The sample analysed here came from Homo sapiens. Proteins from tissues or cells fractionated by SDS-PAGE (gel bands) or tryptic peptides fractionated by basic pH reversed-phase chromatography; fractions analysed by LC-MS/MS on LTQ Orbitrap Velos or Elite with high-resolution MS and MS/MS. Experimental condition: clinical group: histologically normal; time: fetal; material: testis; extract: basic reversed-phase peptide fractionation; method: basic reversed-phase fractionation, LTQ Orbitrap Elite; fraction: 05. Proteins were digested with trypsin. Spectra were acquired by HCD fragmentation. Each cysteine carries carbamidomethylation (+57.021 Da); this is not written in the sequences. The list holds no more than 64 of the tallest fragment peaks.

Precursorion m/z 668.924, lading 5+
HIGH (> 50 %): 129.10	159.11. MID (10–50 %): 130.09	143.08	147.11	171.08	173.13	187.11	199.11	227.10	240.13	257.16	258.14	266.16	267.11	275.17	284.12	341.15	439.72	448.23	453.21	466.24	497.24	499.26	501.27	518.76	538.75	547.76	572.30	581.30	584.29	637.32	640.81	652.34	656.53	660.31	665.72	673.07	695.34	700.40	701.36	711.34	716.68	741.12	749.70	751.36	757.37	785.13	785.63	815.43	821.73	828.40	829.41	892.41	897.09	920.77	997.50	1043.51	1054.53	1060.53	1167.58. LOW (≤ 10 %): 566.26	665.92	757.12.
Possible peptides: {"SVEHKAPEDTVAEM(ox)KDRDLEQTDKAPEQK": "99%"}
Modifications: oxidation on M14 | Monoisotopic mass: 3339.5889 Da | Intensity explained: 54% | Backbone bonds with an ion: 15 of 28 | Protein match: Microtubule-associated protein 1A (MAP1A, P78559) | Protein positions: 1505-1533 | Neutral mass: 3339.584 Da | Residues whose order the peaks leave open: S1-V2, E3-H4, P7-E8, A12-D16, R17-T22, P26-E27
Annotation:
147.11	y1
275.17	y2
501.27	y4
572.30	y5
700.40	y6
815.43	y7
716.68	y18 3+
749.70	y19 3+
821.73	y21 3+
897.09	y23 3+
920.77	y24 3+
187.11	b2
453.21	b4
581.30	b5
652.34	b6
439.72	b8 2+
497.24	b9 2+
547.76	b10 2+
892.41	b16 2+
129.10	y1-H2O
130.09	y1-NH3
257.16	y2-H2O
258.14	y2-NH3
828.40	y14-NH3 2+
538.75	b10-H2O 2+
159.11	a2
199.11	internal PE-CO
227.10	internal PE
266.16	internal HK
267.11	internal EH
466.24	internal EHKA